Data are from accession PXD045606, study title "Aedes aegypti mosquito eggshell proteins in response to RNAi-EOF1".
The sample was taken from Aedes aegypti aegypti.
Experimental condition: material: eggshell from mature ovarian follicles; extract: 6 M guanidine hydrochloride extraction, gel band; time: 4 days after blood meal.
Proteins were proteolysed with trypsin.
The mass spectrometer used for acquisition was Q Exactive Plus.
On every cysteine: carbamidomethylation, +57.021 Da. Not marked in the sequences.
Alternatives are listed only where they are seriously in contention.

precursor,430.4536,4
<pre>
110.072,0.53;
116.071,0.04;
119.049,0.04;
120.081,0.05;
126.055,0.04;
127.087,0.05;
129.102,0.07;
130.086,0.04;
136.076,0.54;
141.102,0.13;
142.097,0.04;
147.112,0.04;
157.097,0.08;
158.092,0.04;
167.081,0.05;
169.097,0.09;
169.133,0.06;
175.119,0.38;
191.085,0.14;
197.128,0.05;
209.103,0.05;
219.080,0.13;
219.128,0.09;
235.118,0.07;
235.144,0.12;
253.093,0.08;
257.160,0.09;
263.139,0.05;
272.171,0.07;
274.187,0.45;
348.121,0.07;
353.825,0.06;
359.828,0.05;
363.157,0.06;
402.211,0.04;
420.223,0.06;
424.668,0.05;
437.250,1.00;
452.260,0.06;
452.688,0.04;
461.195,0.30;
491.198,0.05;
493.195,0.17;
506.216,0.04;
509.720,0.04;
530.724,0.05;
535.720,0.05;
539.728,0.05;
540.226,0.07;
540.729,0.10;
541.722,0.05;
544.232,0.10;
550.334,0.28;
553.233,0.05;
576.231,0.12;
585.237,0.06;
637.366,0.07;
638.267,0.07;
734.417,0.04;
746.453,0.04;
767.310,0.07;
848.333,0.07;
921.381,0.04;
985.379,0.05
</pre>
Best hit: M(+15.99)AEFTHHDPSLYVR
Estimated confidence: 0.99
Modifications: oxidation on M1
Formula: C76H111N21O23S
Calculated monoisotopic mass: 1717.7882 Da
Explained intensity: 66%
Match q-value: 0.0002
Source protein: Vitellogenin-A1 (VGA1, Q16927)
Protein positions: 918-931
Taxon: Aedes aegypti
Neutral mass: 1717.785 Da
Marked peaks: y1 +R 175.12 | y2 +V 274.19 | y3 +Y 437.25 | y3(2+) 219.13 | y4 +L 550.33 | y5 +S 637.37 | y6 +P 734.42 | b2 +M(+15.99)A 219.08 | b3 +E 348.12 | b8 985.38 | b8(2+) 493.20 | b9(2+) +P 541.72 | b10(2+) +S 585.24 | y1-NH3 158.09 | y2-NH3 257.16 | y3-NH3 420.22 | b8-CH4SO 921.38 | b10-H2O(2+) 576.23 | a2 191.09 | internal YV-CO 235.14 | internal HD 253.09 | internal YV 263.14 | internal THHD 491.20 | imm H 110.07 | imm F 120.08 | imm Y 136.08